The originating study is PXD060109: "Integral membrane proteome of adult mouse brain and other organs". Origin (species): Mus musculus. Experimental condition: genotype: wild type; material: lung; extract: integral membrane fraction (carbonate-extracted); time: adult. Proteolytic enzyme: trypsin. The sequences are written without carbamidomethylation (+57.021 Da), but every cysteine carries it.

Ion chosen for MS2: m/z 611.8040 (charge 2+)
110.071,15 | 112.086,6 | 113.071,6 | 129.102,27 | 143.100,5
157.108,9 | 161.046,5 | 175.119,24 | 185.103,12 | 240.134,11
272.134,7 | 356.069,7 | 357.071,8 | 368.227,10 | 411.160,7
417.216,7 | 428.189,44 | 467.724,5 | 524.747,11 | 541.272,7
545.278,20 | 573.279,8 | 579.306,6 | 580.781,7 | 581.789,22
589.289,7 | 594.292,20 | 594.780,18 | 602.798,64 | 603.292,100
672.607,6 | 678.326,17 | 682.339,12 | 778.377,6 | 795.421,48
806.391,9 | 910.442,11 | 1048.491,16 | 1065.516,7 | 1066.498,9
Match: (+27.99)-RQDLHQQNR, 0.65; else anything else, 0.35
Annotated peaks: 175.119 -> y1, 417.216 -> y3, 545.278 -> y4, 682.339 -> y5, 795.421 -> y6, 910.442 -> y7, 185.103 -> b1, 428.189 -> b3, 541.272 -> b4, 678.326 -> b5, 806.391 -> b6, 467.724 -> b7^2, 1048.491 -> b8, 524.747 -> b8^2, 272.134 -> y2-NH3, 411.160 -> b3-NH3, 157.108 -> a1, 602.798 -> p-H2O^2, 603.292 -> p-NH3^2, 110.071 -> H immonium, 112.086 -> R-NH3 immonium